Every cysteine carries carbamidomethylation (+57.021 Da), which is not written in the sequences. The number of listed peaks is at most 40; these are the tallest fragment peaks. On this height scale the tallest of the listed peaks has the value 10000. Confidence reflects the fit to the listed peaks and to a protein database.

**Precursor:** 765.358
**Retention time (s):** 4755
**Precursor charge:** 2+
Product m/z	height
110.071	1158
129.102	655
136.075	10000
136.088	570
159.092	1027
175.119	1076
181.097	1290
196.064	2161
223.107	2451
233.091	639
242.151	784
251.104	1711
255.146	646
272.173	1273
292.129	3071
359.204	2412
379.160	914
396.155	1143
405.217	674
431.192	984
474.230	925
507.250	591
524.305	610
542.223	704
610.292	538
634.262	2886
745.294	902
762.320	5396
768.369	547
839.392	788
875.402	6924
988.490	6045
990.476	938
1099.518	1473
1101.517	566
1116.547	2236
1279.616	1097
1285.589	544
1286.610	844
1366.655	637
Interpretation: YSYQLLQCDSPR
ID confidence: high, 99%
Elemental formula: C66H100N18O22S | Monoisotopic mass: 1528.6980 Da | Explained intensity: 80% | Cleavages seen: 11 of 11 | Source protein: Histone-lysine N-methyltransferase SETD5 (Setd5, Q5XJV7) | Location: 1236-1247 | Taxon: Mus musculus | Observed mass: 1528.701 Da
Identified fragments: 136.075 Y immonium, 175.119 y1, 223.107 a2, 233.091 b2-H2O, 242.151 int. QL, 251.104 b2, 255.146 y2-NH3, 272.173 y2, 292.129 int. YQ, 359.204 y3, 379.160 int. SYQ, 396.155 b3-H2O, 405.217 int. YQL, 474.230 y4, 542.223 b4, 634.262 y5, 745.294 y6-NH3, 762.320 y6, 875.402 y7, 988.490 y8, 1099.518 y9-NH3, 1116.547 y9, 1279.616 y10, 1366.655 y11

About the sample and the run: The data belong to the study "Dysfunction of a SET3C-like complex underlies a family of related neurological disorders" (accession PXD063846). The origin of the sample is Mus musculus. Enzyme used for proteolysis: trypsin. Fragmentation | HCD.